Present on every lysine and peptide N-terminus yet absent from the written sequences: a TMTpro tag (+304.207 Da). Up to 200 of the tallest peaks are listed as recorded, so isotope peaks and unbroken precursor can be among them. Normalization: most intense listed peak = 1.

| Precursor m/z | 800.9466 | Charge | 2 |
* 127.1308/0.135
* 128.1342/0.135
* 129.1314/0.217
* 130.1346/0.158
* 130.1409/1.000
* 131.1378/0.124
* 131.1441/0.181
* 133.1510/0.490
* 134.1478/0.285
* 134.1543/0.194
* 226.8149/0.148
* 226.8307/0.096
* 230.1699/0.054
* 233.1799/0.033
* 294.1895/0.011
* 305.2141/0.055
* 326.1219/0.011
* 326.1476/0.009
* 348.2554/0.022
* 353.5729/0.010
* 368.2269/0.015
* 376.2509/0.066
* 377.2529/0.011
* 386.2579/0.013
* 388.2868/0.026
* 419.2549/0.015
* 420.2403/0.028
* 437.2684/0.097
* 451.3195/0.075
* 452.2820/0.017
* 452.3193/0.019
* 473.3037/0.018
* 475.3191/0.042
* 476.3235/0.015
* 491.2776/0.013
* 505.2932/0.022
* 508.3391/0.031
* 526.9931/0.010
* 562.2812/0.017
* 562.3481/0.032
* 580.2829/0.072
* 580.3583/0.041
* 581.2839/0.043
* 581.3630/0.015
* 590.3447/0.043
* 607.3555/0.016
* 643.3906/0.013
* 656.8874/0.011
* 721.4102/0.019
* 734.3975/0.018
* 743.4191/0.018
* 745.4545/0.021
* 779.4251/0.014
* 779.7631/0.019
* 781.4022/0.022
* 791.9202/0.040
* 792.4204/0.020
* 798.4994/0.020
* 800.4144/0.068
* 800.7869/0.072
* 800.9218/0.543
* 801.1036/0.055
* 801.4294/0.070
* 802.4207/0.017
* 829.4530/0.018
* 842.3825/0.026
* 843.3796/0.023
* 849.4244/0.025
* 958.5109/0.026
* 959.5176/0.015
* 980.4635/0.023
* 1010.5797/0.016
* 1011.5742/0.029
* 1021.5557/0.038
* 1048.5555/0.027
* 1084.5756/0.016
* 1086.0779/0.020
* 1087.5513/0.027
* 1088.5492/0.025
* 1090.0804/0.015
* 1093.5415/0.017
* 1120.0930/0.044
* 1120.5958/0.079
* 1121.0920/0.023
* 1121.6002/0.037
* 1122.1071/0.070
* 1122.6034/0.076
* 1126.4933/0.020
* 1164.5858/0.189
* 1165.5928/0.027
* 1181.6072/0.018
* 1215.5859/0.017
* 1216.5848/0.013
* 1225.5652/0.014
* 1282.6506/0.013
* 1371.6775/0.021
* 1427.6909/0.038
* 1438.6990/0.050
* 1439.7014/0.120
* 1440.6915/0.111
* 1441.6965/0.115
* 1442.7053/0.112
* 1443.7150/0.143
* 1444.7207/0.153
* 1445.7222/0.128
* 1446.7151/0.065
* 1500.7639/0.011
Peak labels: {"451.3195": "y1 +K", "508.3391": "y2 +G", "419.2549": "b1 +N", "734.3975": "b4 +LSD", "849.4244": "b5 +D", "980.4635": "b6 +M", "1093.5415": "b7 +I", "305.2141": "cleaved tag", "127.1308": "tag reporter", "128.1342": "tag reporter", "129.1314": "tag reporter", "130.1346": "tag reporter", "130.1409": "tag reporter", "131.1378": "tag reporter", "131.1441": "tag reporter", "133.1510": "tag reporter", "134.1478": "tag reporter", "134.1543": "tag reporter", "452.3193": "y1 13C"}
Match: NLSDDMIGK, probability 0.90
Elemental formula: C56[13C]14H119N13[15N]4O22S
Monoisotopic mass: 1599.8787 Da
Error: -0.1 ppm
Explained intensity: 44%
Bonds covered: 6 of 8
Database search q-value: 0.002
Protein: DUF4423 domain-containing protein (Bd3700, Q6MH58)
Protein positions: 85-93
Measured neutral mass: 1599.879 Da
Residues whose order the peaks leave open: L2-D4

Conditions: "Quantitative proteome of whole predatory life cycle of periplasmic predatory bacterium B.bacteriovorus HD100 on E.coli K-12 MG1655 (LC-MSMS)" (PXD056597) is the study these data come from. This sample is of Bdellovibrio bacteriovorus HD100 origin. Conditions of this sample: strain: HD100 and K-12 MG1655; material: cell pellet; genotype: wild type; medium: Ca/HEPES buffer. The proteins underwent trypsin digestion. The measurements were made on Orbitrap Fusion Lumos.